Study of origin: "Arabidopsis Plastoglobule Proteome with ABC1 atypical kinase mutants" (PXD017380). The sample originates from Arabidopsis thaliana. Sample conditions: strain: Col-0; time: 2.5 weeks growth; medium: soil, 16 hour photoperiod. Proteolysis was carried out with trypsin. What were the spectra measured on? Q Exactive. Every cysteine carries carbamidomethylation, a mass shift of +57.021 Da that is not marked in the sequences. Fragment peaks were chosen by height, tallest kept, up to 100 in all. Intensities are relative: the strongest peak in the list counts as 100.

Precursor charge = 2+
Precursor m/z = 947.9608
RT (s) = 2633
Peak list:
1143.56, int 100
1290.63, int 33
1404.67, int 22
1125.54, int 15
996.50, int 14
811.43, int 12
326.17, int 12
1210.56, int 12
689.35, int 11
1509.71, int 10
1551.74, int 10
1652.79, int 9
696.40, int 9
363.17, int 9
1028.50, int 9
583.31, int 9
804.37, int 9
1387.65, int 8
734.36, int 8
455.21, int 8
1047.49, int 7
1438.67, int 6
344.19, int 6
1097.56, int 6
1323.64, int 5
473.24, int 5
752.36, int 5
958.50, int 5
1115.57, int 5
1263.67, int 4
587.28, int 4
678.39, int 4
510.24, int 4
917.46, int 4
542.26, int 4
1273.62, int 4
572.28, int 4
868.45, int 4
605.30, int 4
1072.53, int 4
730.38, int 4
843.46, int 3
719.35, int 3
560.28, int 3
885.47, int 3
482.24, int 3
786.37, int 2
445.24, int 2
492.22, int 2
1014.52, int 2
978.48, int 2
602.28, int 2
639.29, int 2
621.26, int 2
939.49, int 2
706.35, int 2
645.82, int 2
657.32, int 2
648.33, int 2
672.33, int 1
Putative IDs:
1. EITFNFPT(+27.99)IDKLDGQE (prob. 90%)
Calculated monoisotopic mass: 1893.8996 Da | Bonds covered: 8 of 15 | Species: Arabidopsis thaliana | Observed mass: 1893.907 Da | Residues whose order the peaks leave open: E1-I2, P7-T8, K11-E16
Fragment annotation: y6 at 689.35, y7 +D at 804.37, y8 +I at 917.46, y10 +PT(+27.99) at 1143.56, y10++ at 572.28, y11 +F at 1290.63, y11++ at 645.82, y12 +N at 1404.67, y13 +F at 1551.74, y14 +T at 1652.79, b3 +EIT at 344.19, b5 +FN at 605.30, b6 +F at 752.36, y6-NH3 at 672.33, y7-H2O at 786.37, y9-H2O at 1028.50, y10-H2O at 1125.54, y11-NH3 at 1273.62, y12-NH3 at 1387.65, b3-H2O at 326.17, b4-H2O at 473.24, b5-H2O at 587.28, b6-H2O at 734.36, internal TFN at 363.17, internal TFNF at 510.24, internal PT(+27.99)IDK at 583.31, internal PT(+27.99)IDKL at 696.40